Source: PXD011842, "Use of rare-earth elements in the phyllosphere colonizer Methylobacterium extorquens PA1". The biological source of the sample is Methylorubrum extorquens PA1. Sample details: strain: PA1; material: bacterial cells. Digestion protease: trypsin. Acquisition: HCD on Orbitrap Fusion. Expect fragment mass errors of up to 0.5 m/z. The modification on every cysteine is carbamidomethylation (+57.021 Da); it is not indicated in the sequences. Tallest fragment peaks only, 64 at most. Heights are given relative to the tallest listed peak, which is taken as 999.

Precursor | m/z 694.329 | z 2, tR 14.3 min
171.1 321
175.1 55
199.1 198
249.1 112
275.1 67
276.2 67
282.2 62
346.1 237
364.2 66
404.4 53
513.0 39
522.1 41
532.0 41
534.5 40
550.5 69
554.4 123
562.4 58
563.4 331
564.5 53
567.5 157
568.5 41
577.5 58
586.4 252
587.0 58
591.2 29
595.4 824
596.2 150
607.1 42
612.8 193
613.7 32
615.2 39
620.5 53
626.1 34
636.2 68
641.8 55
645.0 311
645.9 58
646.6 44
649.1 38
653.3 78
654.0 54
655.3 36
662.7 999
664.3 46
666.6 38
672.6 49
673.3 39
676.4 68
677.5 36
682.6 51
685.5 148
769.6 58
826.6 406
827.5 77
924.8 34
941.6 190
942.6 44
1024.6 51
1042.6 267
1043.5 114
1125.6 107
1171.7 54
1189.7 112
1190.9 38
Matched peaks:
175.1,y1 +R
404.4,y3 +KT
567.5,y4 +Y
682.6,y5 +D
769.6,y6 +S
826.6,y7 +G
941.6,y8 +D
1042.6,y9 +T
522.1,y9^2+
1189.7,y10 +M[Oxidation]
595.4,y10^2+
645.0,y11^2+ +V
199.1,b2 +VV
346.1,b3 +M[Oxidation]
562.4,b5 +TD
550.5,y4-17
1024.6,y9-18
1171.7,y10-18
586.4,y10-18^2+
171.1,a2
685.5,prec-18^2+
568.5,y4 isotope
827.5,y7 isotope
942.6,y8 isotope
1043.5,y9 isotope
ID: VVM[Oxidation]TDGSDYKTR
How sure: confident
Alternative assignments: none close
Modified residues: oxidation on M3; Chemical formula: C57H94N16O22S; Theoretical neutral mass: 1386.6449 Da; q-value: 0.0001